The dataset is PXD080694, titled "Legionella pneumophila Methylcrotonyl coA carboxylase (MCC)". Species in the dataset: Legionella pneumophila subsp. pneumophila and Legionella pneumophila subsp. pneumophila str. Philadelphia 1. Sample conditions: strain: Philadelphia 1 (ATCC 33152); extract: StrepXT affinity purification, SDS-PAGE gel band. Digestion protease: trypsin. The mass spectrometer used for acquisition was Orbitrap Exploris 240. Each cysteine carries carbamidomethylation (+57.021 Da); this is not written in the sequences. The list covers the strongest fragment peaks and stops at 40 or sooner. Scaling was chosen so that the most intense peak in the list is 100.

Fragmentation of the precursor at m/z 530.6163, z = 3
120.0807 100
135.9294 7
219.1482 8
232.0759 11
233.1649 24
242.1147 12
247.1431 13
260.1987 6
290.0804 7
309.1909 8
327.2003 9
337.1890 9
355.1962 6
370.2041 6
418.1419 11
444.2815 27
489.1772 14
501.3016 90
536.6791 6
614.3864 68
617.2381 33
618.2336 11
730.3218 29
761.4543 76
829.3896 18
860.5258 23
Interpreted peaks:
mz,ion
120.0807,immonium F
219.1482,internal VF-CO
232.0759,b2
242.1147,internal GPS
247.1431,internal VF
260.1987,y2
290.0804,internal CE
355.1962,internal IGPS
418.1419,internal CEQ
444.2815,y4
489.1772,b4
501.3016,y5
614.3864,y6
617.2381,b6
730.3218,b7
761.4543,y7
829.3896,b8
860.5258,y8
Assignment: ACEQAGIVFIGPSIK
Chance of being right: 99%
Precursor mass error: -0.8 ppm | Explained intensity: 87% | Protein match: Biotin carboxylase (lpg1829, Q5ZUG9) | Protein positions: 117-131 | Species: Legionella pneumophila | Order taken from the database: A1-C2, E3-Q4, A5-G6, P12-S13, I14-K15